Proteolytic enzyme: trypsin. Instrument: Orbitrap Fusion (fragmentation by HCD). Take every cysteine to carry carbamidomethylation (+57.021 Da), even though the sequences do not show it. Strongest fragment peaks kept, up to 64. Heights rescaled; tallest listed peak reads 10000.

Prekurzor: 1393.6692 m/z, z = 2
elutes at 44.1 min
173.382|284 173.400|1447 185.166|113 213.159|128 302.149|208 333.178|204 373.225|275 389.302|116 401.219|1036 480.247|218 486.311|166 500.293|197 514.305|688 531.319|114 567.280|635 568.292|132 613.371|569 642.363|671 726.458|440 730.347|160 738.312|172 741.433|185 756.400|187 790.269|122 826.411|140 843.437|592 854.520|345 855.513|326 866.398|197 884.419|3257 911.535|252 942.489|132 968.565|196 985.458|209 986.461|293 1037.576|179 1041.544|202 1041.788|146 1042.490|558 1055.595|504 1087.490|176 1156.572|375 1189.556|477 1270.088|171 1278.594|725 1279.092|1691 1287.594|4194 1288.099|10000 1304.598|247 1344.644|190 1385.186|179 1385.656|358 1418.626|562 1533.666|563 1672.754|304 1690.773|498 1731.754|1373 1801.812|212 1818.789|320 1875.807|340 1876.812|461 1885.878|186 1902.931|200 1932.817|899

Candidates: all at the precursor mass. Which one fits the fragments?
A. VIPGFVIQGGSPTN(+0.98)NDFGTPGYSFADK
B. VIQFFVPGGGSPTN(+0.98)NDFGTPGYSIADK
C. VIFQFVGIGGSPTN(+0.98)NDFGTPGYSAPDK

A fits best. Matched ions (b and y): 26 for A, 3 for B and 2 for C.

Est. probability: 0.95
Explained peaks: 1288.099 y25(2+) iso1, 1287.594 y25(2+), 884.419 y8, 1279.092 y25-NH3(2+), 1731.754 y16, 401.219 int(PGFV), 1932.817 y19, 1278.594 y25-H2O(2+), 514.305 b5, 642.363 int(PGFVIQ), 567.280 y5, 613.371 b6, 1533.666 y14, 1418.626 y13, 1042.490 y10, 1055.595 b11, 1189.556 y11, 1876.812 y18 iso1, 726.458 b7, 854.520 b8, 1875.807 y18, 1818.789 y17, 911.535 b9, 1304.598 y12, 480.247 y4, 985.458 y9, 302.149 int(PGF), 333.178 y3, 1902.931 b19, 866.398 y8-H2O, 968.565 b10, 1037.576 b11-H2O, 1087.490 y21(2+), 486.311 a5, 730.347 y6, 213.159 b2, 185.166 a2